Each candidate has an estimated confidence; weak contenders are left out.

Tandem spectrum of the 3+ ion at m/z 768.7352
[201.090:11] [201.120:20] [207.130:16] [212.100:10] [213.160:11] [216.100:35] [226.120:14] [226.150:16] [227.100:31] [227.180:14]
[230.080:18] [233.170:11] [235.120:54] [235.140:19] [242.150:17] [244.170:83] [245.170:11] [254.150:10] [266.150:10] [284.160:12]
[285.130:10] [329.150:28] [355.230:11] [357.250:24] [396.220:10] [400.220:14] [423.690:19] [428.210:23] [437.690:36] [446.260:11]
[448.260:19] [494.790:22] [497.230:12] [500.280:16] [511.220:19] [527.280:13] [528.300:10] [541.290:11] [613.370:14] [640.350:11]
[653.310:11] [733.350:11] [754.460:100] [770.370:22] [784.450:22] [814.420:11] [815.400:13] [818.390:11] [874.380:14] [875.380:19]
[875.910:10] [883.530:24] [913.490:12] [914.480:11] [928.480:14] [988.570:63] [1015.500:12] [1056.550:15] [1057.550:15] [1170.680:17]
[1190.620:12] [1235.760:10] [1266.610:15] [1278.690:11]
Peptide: DNKESYHFLSTVVDNVVLPK (prob. 0.90)
PTMs: none
Calculated mass: 2303.1798 Da
Error: +1.7 ppm
Cleavages seen: 9 of 19
Taxon: Rattus norvegicus
Measured neutral mass: 2303.184 Da
Order not shown by the fragments: D1-N2, K3-H7, S10-V12, N15-V17, P19-K20
Fragment assignments:
m/z 244.170: y2
m/z 357.250: y3
m/z 784.450: y7
m/z 883.530: y8
m/z 1170.680: y11
m/z 230.080: b2
m/z 874.380: b7
m/z 437.690: b7++
m/z 511.220: b8++
m/z 818.390: b14++
m/z 329.150: internal VDN

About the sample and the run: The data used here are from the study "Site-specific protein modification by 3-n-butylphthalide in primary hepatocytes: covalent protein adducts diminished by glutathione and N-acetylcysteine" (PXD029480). The sample is from Rattus norvegicus. Primary rat hepatocyte proteins digested and analysed by LC-MS/MS on a Q Exactive HF-X to identify 3-OH-NBP-modified Cys, Lys and Ser sites. The protease used was trypsin. Instrument: Q Exactive HF-X.